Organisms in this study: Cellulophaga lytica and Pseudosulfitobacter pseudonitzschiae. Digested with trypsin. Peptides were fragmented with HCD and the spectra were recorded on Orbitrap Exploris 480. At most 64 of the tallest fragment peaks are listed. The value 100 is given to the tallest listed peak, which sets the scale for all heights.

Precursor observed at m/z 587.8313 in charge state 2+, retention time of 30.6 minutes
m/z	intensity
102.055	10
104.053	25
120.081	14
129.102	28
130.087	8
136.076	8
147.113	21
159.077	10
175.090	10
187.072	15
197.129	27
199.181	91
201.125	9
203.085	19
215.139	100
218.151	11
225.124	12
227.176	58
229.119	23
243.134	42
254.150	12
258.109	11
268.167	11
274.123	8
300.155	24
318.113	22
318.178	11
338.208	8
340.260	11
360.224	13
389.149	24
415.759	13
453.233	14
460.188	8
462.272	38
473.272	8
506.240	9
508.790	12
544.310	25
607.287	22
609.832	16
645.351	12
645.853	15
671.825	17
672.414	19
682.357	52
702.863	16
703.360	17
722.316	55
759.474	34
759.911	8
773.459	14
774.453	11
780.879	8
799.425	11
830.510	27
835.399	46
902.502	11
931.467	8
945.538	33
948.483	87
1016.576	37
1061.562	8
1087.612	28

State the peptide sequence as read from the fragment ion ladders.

Precursor record: m/z 587.8313 | charge 2+ | neutral mass 1173.648 Da.

y series, C-terminal residue first, counted from water plus a proton (19.018):
y1 147.113: +128.095 = K
y3 318.178: +171.065 = a gap (could be G + N, in either order)
y5 506.240: +188.062 = a gap (could be G + M, or S + T, in either order)
y6 607.287: +101.047 = T
y7 722.316: +115.029 = D
y8 835.399: +113.083 = L/I
y9 948.483: +113.084 = L/I
y10 1061.562: +113.079 = L/I
Interval from the last y ion to the full peptide (MH+): 113.09 = L/I

b ions: N-terminus first, starting mass one proton (1.007):
b2 227.176: +226.169 = a gap consistent with L/I + L/I
b3 340.260: +113.084 = L/I

The steps fix LLLLDT(188.062 Da)(171.065 Da)K, where a mass stands for residues that they leave open. L stands for leucine or isoleucine, which have the same mass.

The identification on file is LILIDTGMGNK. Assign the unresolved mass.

188.062 = GM (calculated 188.062)
171.065 = GN (calculated 171.064)
Calculated mass 1173.643 Da; observed 1173.648 Da.

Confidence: 99%
Explained peaks:
mz,ion
199.181,a2
948.483,y9
227.176,b2
722.316,y7
835.399,y8
129.102,y1-H2O
104.053,immonium M
607.287,y6
147.113,y1
340.260,b3
318.178,y3
506.240,y5
130.087,y1-NH3
1061.562,y10